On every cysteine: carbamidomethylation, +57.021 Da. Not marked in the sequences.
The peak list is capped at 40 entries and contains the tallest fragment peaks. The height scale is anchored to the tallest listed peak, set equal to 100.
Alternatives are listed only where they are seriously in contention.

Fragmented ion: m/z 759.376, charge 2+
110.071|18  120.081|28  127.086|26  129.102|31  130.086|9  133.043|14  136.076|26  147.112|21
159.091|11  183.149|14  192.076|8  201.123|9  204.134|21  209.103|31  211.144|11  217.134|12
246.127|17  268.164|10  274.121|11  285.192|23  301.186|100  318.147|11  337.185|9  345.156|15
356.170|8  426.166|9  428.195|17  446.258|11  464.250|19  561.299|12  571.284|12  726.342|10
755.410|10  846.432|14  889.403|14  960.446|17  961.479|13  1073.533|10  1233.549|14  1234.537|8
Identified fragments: 120.081 F immonium; 129.102 y(1)-18; 130.086 y(1)-17; 133.043 C(cam) immonium; 136.076 Y immonium; 147.112 y(1); 204.134 y(2); 246.127 internal CL-28; 268.164 b(2)-17; 274.121 internal CL; 285.192 b(2); 301.186 y(3); 345.156 internal CLA; 426.166 internal YDF; 428.195 b(3)-17; 464.250 y(4); 726.342 y(6); 889.403 y(7); 960.446 y(8); 1073.533 y(9); 1233.549 y(10)
Best match: LK(+43.01)CLAYDFYPGK (0.80); else (+43.01)-LKCLAYDFYPGK (0.05)
These differ only in where the modification sits.
Source protein: Zinc-alpha-2-glycoprotein (AZGP1, P25311)
Location: 223-234
Taxon: Homo sapiens

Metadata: Sample from Homo sapiens. Sample details: material: saliva. Protein digestion was performed with trypsin. For these measurements the instrument was Q Exactive and fragmentation was done by HCD.